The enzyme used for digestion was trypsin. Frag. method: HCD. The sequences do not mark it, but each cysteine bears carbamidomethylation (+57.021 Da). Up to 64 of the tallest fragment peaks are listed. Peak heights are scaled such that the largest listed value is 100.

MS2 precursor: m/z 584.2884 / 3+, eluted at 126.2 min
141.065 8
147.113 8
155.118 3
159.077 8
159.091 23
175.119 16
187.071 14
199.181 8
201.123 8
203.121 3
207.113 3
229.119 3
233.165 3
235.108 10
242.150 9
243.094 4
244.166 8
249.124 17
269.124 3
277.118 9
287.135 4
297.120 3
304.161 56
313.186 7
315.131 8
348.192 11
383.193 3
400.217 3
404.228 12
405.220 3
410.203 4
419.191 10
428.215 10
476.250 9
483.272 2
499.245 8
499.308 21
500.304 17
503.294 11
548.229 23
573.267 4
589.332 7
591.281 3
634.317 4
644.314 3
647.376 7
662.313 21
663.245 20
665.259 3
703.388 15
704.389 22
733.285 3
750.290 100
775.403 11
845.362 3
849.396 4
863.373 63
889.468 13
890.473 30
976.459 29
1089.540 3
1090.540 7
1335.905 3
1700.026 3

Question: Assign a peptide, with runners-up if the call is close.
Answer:
#1 ADAGIAYIIISDEDER | confident

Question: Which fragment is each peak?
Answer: y6 at 750.290; y7 at 863.373; y2 at 304.161; y8 at 976.459; y4 at 548.229; b7 at 662.313; y1 at 175.119; b2 at 187.071; internal IAY at 348.192; b8 at 775.403; b5 at 428.215; internal AY at 235.108; y3 at 419.191; internal AGI at 242.150; a2 at 159.077; internal IS at 201.123; b4 at 315.131; b6 at 499.245; internal AGIA at 313.186; b5-H2O at 410.203; y2-NH3 at 287.135; a7 at 634.317; y7-H2O at 845.362; y9 at 1089.540; b4-H2O at 297.120; internal AY-CO at 207.113; a5 at 400.217